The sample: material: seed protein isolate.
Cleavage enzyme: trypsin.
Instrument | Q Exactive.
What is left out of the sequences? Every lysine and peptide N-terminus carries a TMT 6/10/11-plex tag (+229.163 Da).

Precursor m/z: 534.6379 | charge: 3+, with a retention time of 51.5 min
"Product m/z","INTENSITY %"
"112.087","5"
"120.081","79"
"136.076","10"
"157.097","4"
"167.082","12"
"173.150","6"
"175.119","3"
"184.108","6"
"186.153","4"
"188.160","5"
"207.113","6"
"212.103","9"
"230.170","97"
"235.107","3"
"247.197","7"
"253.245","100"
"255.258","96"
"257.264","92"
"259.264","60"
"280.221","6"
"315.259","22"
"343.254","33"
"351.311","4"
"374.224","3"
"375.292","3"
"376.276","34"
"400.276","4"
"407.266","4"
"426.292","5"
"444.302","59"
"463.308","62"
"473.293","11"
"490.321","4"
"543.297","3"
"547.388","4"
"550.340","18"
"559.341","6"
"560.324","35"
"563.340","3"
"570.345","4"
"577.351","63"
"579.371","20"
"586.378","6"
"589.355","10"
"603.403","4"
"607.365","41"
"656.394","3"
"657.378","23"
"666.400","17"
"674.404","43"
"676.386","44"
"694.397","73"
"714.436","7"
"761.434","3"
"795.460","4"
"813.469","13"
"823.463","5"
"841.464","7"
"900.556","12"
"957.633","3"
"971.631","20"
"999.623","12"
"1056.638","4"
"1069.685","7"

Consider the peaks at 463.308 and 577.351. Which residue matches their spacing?
The spacing of 114.043 matches asparagine (N), whose residue mass is 114.043.

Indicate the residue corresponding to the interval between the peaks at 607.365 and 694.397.
The gap is 87.032, which matches serine (S), residue mass 87.032.

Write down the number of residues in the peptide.
Peptide length = 10 residues.

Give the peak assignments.
376.276 -> y1 +K | 463.308 -> y2 +S | 577.351 -> y3 +N | 674.404 -> y4 +P | 761.434 -> y5 +S | 343.254 -> b1 +I | 444.302 -> b2 +T | 607.365 -> b3 +Y | 694.397 -> b4 +S | 841.464 -> b5 +F | 559.341 -> y3-H2O | 560.324 -> y3-NH3 | 656.394 -> y4-H2O | 657.378 -> y4-NH3 | 426.292 -> b2-H2O | 589.355 -> b3-H2O | 676.386 -> b4-H2O | 823.463 -> b5-H2O | 315.259 -> a1 | 579.371 -> a3 | 666.400 -> a4 | 813.469 -> a5 | 184.108 -> int(PN-CO) | 207.113 -> int(SF-CO) | 212.103 -> int(PN) | 235.107 -> int(SF) | 120.081 -> F immonium | 136.076 -> Y immonium | 230.170 -> tag ion

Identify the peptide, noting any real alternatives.
#1 ITYSFSPNSK: very high

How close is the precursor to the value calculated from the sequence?
The mass error is +3.3 ppm, as the calculated m/z is 534.6362.

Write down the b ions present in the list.
b1, b2, b3, b4 and b5.

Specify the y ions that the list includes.
y1, y2, y3, y4 and y5.